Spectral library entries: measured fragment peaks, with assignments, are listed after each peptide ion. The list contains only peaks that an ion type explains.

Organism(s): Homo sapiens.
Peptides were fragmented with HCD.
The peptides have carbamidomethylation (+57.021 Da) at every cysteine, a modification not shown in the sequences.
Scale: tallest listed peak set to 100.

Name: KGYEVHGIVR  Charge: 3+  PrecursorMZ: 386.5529
(110.0714 | 46) [imm(H)]
(136.0754 | 19) [imm(Y)]
(158.0923 | 3) [y_1-NH3]
(169.0967 | 4) [b_2-NH3]
(175.1187 | 19) [y_1]
(193.0968 | 36) [int(GY-CO)]
(195.0878 | 3) [int(HG)]
(209.1394 | 3) [int(VH-CO)]
(221.0917 | 25) [int(GY)]
(237.1339 | 5) [int(VH)]
(257.1604 | 7) [y_2-NH3]
(265.1181 | 2) [int(YE-CO)]
(274.1866 | 7) [y_2]
(291.1790 | 43) [y_5++]
(293.1122 | 6) [int(YE)]
(308.1702 | 2) [int(HGI)]
(332.1594 | 5) [b_3-NH3]
(340.7129 | 14) [y_6++]
(349.1659 | 5) [b_6-NH3++]
(350.1337 | 17) [int(GYE)]
(357.6814 | 2) [b_6++]
(377.6784 | 3) [b_7-NH3++]
(380.8763 | 28) [precursor-NH3+++]
(396.2292 | 9) [y_7-H2O++]
(405.2341 | 5) [y_7++]
(407.2393 | 2) [int(VHGI)]
(427.2660 | 3) [y_4-NH3]
(444.2917 | 100) [y_4]
(449.2013 | 2) [int(GYEV)]
(460.2174 | 2) [b_4-H2O]
(461.2025 | 14) [b_4-NH3]
(478.2272 | 4) [b_4]
(486.7661 | 7) [y_8++]
(515.2767 | 33) [y_9++]
(549.3006 | 6) [a_5]
(560.2718 | 8) [b_5-NH3]
(564.3240 | 2) [y_5-NH3]
(577.2957 | 9) [b_5]
(581.3510 | 54) [y_5]
(680.4186 | 19) [y_6]
(791.4509 | 3) [y_7-H2O]
(809.4609 | 14) [y_7]
Confidence: 99%

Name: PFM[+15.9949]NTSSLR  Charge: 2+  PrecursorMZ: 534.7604
(120.0801 | 14) [imm(F)]
(175.1178 | 12) [y_1]
(217.1323 | 100) [a_2]
(245.1273 | 44) [b_2]
(262.0851 | 3) [int(M[+15.9949]N)]
(288.2029 | 3) [y_2]
(295.1103 | 4) [int(FM[+15.9949])]
(328.1644 | 4) [b_3-CH4SO]
(375.2328 | 5) [y_3]
(380.6968 | 2) [y_7-CH4SO++]
(392.1628 | 18) [b_3]
(404.1831 | 4) [y_7-NH3++]
(412.6983 | 5) [y_7++]
(445.2399 | 2) [y_4-NH3]
(454.2343 | 12) [y_8-CH4SO++]
(462.2656 | 19) [y_4]
(477.7202 | 3) [y_8-NH3++]
(486.2326 | 17) [y_8++]
(502.7585 | 48) [precursor-CH4SO++]
(506.1998 | 3) [b_4]
(525.7518 | 6) [precursor-H2O++]
(526.2477 | 12) [precursor-NH3++]
(545.2974 | 3) [y_5-H2O]
(563.3107 | 23) [y_5]
(659.3395 | 3) [y_6-H2O]
(660.3285 | 4) [y_6-NH3]
(677.3541 | 81) [y_6]
(760.3898 | 83) [y_7-CH4SO]
(824.3890 | 75) [y_7]
(907.4587 | 51) [y_8-CH4SO]
(953.4393 | 3) [y_8-H2O]
(954.4235 | 3) [y_8-NH3]
(971.4571 | 59) [y_8]
Confidence: 99%

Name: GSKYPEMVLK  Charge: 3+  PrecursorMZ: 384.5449
(117.0667 | 10) [a_2]
(129.1033 | 100) [y_1-H2O]
(130.0872 | 32) [y_1-NH3]
(136.0766 | 28) [imm(Y)]
(145.0617 | 8) [b_2]
(147.1138 | 63) [y_1]
(199.1089 | 7) [int(PE-CO)]
(203.1244 | 18) [int(MV-CO)]
(216.1361 | 14) [int(SK)]
(227.1040 | 14) [int(PE)]
(231.1176 | 22) [int(MV)]
(242.1882 | 10) [y_2-H2O]
(255.1470 | 11) [b_3-H2O]
(260.1986 | 60) [y_2]
(273.1569 | 15) [b_3]
(358.1455 | 8) [int(PEM)]
(359.2678 | 38) [y_3]
(379.2003 | 14) [int(SKY)]
(408.2260 | 8) [a_4]
(418.2099 | 41) [b_4-H2O]
(436.2213 | 57) [b_4]
(490.3113 | 58) [y_4]
(518.2640 | 9) [int(KYPE)]
(533.2772 | 15) [b_5]
(601.3414 | 24) [y_5-H2O]
(619.3536 | 12) [y_5]
(644.3085 | 9) [b_6-H2O]
(662.3163 | 16) [b_6]
(716.4083 | 25) [y_6]
(879.4691 | 8) [y_7]
Confidence: 99%

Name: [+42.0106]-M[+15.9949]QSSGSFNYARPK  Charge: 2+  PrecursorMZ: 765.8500
(101.0715 | 38) [imm(Q)]
(112.0872 | 8) [imm(R-NH3)]
(120.0810 | 20) [imm(F)]
(129.1023 | 52) [y_1-H2O]
(130.0864 | 7) [y_1-NH3]
(136.0755 | 18) [imm(Y)]
(147.1125 | 15) [y_1]
(188.1024 | 6) [int(QS-CO)]
(190.0528 | 100) [b_1]
(198.0869 | 23) [int(QS-H2O)]
(216.0977 | 25) [int(QS)]
(226.1548 | 7) [y_2-H2O]
(244.1655 | 23) [y_2]
(254.1129 | 21) [b_2-CH4SO]
(318.1094 | 7) [b_2]
(383.2404 | 6) [y_3-NH3]
(391.2094 | 6) [int(YAR)]
(400.2644 | 7) [y_3]
(405.1444 | 17) [b_3]
(471.3041 | 15) [y_4]
(598.7823 | 5) [y_11-NH3++]
(634.3629 | 23) [y_5]
(662.3198 | 9) [y_12-H2O++]
(748.4177 | 28) [y_6]
(895.4731 | 22) [y_7]
(982.5044 | 18) [y_8]
(1039.5267 | 50) [y_9]
(1109.5259 | 6) [y_10-NH3]
(1126.5671 | 52) [y_10]
(1196.5792 | 6) [y_11-NH3]
(1213.5864 | 34) [y_11]
(1341.6459 | 6) [y_12]
Confidence: 90%